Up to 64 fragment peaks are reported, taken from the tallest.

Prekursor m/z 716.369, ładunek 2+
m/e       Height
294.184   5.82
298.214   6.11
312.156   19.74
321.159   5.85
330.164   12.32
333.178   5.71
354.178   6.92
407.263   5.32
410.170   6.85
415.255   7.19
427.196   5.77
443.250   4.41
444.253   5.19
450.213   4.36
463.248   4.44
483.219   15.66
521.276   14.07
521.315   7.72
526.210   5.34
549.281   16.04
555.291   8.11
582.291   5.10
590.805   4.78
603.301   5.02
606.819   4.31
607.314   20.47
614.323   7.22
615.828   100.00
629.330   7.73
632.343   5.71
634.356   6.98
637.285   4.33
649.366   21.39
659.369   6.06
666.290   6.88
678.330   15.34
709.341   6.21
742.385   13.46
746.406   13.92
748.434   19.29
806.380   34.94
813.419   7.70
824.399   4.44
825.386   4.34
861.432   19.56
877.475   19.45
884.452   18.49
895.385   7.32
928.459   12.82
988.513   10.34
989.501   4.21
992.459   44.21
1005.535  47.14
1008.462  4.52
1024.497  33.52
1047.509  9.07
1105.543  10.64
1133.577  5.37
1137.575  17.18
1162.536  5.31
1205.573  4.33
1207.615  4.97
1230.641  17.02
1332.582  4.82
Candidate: SNPQQEVQNIFK
Chance of being right: 99%
Modified residues: none; Backbone bonds with an ion: 9 of 11; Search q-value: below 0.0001; Protein's organism: Homo sapiens; Neutral mass: 1430.723 Da; Order taken from the database: S1-N2, F11-K12
Peak identities:
  294.184 y2
  354.178 int(PQQ)
  407.263 y3
  410.170 b4-NH3
  427.196 b4
  483.219 int(PQQE)
  521.315 y4
  582.291 int(PQQEV)
  606.819 y10-H2O 2+
  607.314 y10-NH3 2+
  615.828 y10 2+
  632.343 y5-NH3
  649.366 y5
  666.290 b6-H2O
  748.434 y6
  877.475 y7
  988.513 y8-NH3
  1005.535 y8
  1133.577 y9
  1230.641 y10

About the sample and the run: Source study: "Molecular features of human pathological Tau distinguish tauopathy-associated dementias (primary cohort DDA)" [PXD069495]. Organism: Homo sapiens. Sample conditions: material: cerebral cortex; clinical group: chronic traumatic encephalopathy; extract: sarkosyl-insoluble fraction. Proteolysis was carried out with trypsin. The data come from timsTOF Pro.